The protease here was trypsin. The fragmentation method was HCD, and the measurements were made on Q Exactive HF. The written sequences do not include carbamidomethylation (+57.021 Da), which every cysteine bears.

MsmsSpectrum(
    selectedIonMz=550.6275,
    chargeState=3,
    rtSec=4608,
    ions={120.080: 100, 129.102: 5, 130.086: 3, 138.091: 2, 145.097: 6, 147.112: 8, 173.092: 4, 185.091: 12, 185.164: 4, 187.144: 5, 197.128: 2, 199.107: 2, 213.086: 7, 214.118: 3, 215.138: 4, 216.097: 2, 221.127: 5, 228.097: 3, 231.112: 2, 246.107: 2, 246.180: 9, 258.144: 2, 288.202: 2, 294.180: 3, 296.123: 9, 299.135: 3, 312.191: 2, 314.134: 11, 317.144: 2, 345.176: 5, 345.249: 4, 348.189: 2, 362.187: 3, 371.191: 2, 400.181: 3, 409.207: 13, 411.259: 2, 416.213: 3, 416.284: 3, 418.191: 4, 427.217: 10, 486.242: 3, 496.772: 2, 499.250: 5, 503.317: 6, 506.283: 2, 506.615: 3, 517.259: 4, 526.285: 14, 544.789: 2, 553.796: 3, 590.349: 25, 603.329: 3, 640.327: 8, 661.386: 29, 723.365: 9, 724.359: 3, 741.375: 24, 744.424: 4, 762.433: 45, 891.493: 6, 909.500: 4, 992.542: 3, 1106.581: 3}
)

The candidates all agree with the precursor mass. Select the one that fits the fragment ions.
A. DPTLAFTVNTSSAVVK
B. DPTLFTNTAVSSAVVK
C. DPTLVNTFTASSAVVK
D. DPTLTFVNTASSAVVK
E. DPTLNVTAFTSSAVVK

It's C: DPTLVNTFTASSAVVK.

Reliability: 99%
Peak annotations: 120.080 = imm(F), 762.433 = y8, 661.386 = y7, 590.349 = y6, 741.375 = b7, 526.285 = b5, 409.207 = b4-H2O, 185.091 = a2, 314.134 = b3, 427.217 = b4, 723.365 = b7-H2O, 246.180 = y2, 296.123 = b3-H2O, 147.112 = y1, 640.327 = b6, 213.086 = b2, 503.317 = y5, 891.493 = y9-H2O, 145.097 = internal-TA-CO, 187.144 = internal-TL-CO, 129.102 = y1-H2O, 345.176 = internal-SSAV, 215.138 = internal-TL, 345.249 = y3, 173.092 = internal-TA, 909.500 = y9, 744.424 = y8-H2O, 228.097 = internal-ASS-H2O, 130.086 = y1-NH3, 214.118 = internal-VN, 416.284 = y4, 294.180 = internal-PTL-H2O, 992.542 = y10-H2O, 1106.581 = y11-H2O, 553.796 = y11-H2O++, 603.329 = y12-H2O++, 216.097 = internal-NT, 258.144 = internal-SAV, 246.107 = internal-ASS, 312.191 = internal-PTL, 411.259 = internal-PTLV, 317.144 = internal-ASSA, 197.128 = internal-TL-H2O, 199.107 = internal-PT, 496.772 = y10-H2O++